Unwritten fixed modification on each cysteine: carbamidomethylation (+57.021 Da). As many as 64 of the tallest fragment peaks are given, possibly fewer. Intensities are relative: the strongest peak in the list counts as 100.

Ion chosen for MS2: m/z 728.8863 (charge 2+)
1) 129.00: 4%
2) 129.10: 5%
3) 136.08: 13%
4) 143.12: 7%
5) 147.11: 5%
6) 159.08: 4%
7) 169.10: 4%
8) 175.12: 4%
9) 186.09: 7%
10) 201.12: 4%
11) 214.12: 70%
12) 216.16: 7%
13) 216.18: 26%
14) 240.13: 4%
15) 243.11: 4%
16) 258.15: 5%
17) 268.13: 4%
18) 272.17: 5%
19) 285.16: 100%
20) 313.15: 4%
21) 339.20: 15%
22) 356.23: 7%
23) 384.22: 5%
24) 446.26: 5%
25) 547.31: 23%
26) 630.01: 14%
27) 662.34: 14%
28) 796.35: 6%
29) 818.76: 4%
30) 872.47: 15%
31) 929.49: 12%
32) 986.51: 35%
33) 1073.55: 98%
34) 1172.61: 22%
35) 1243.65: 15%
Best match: VNAVSGGPIDTDALK
Certainty: confident, 99%
Modified residues: none
Formula: C62H105N17O23
Calculated monoisotopic mass: 1455.7569 Da
Intensity explained: 78%
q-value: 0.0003
Residues the ladder does not order: V1-N2, P8-I9, D12-L14
Assignments:
m/z 147.11: y_1
m/z 446.26: y_4
m/z 547.31: y_5
m/z 662.34: y_6
m/z 872.47: y_8
m/z 929.49: y_9
m/z 986.51: y_10
m/z 1073.55: y_11
m/z 1172.61: y_12
m/z 1243.65: y_13
m/z 214.12: b_2
m/z 285.16: b_3
m/z 384.22: b_4
m/z 129.10: y_1-H2O
m/z 268.13: b_3-NH3
m/z 356.23: a_4
m/z 186.09: internal NA
m/z 240.13: internal AVS-H2O
m/z 258.15: internal AVS

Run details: Sample details: organism: microbial mat metagenome (Epsilon- and Gammaproteobacteria); material: filamentous microbial biofilm; setting: shallow-water marine gas vent, about 3 m depth; extract: total protein, Laemmli buffer and urea, in-gel trypsin digest; method: label-free nanoLC-MS/MS, C18, Q Exactive HF, data-dependent acquisition. The protein sample was treated with trypsin for digestion.